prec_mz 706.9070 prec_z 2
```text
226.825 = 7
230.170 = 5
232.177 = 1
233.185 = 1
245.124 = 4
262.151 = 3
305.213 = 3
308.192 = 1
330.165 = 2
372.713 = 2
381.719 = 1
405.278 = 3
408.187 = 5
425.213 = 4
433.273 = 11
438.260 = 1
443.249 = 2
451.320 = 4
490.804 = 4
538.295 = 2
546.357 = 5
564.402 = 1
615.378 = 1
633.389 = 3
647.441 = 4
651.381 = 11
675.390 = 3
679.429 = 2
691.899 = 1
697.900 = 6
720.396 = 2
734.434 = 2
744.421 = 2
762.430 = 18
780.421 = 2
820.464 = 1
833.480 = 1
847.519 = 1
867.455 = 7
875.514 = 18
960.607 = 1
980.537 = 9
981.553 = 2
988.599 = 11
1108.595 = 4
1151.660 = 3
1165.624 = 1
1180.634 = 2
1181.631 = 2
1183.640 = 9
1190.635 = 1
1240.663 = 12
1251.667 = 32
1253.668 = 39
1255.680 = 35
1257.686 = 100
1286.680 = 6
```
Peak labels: {"262.151": "y2 +SR", "425.213": "y3 +Y", "538.295": "y4 +I", "651.381": "y5 +L", "780.421": "y6 +E", "867.455": "y7 +S", "980.537": "y8 +L", "433.273": "b1 +[TMTpro]-Q", "546.357": "b2 +L", "633.389": "b3 +S", "762.430": "b4 +E", "875.514": "b5 +L", "988.599": "b6 +I", "1151.660": "b7 +Y", "245.124": "y2-NH3", "408.187": "y3-NH3", "615.378": "b3-H2O", "744.421": "b4-H2O", "405.278": "a1", "734.434": "a4", "847.519": "a5", "960.607": "a6", "697.900": "precursor-H2O 2+", "330.165": "internal LSE", "443.249": "internal LSEL", "305.213": "tag ion"}
Peptide: [TMTpro]-QLSELIYSR, 0.99
Modified residues: a TMTpro tag on the N-terminus
Elemental formula: C57[13C]7H106N14[15N]2O19
Calculated monoisotopic mass: 1411.7996 Da
Precursor mass error: -0.1 ppm
Bond coverage: 7 of 8

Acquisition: Digestion was done with trypsin. Instrument = Orbitrap Fusion Lumos.